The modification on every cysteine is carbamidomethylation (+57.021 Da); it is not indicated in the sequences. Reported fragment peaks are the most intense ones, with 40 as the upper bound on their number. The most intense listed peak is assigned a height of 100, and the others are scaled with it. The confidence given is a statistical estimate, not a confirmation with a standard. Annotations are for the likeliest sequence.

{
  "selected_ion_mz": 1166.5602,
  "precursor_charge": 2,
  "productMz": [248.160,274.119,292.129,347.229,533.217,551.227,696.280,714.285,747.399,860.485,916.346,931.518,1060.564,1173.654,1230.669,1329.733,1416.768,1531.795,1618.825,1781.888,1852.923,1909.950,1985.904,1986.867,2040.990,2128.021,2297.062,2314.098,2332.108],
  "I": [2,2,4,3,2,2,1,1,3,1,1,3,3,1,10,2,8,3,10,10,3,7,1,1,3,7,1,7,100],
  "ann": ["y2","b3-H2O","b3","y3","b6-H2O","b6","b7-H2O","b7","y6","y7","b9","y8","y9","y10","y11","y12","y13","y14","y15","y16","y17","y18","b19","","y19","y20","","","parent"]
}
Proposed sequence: GFSMGAYSDSVGLEAIREDVTK - 99%
PTMs: none
Monoisotopic mass: 2331.1053 Da
Error: +0.2 ppm
Share of listed intensity explained: 95%
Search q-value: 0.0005
Protein match: alanine transaminase (NEMVEDRAFT_v1g236165, A7T0S1)
Protein positions: 116-137
Taxon: Nematostella vectensis
Observed mass: 2331.106 Da
Residues the ladder does not order: G1-F2, R17-D19, T21-K22

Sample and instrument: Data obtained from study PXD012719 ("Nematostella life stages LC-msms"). Species: Nematostella vectensis. The digesting enzyme was trypsin. Instrument | Q Exactive. These are deconvoluted peaks, so an ion of higher charge, the precursor included, can appear at its 1+ m/z.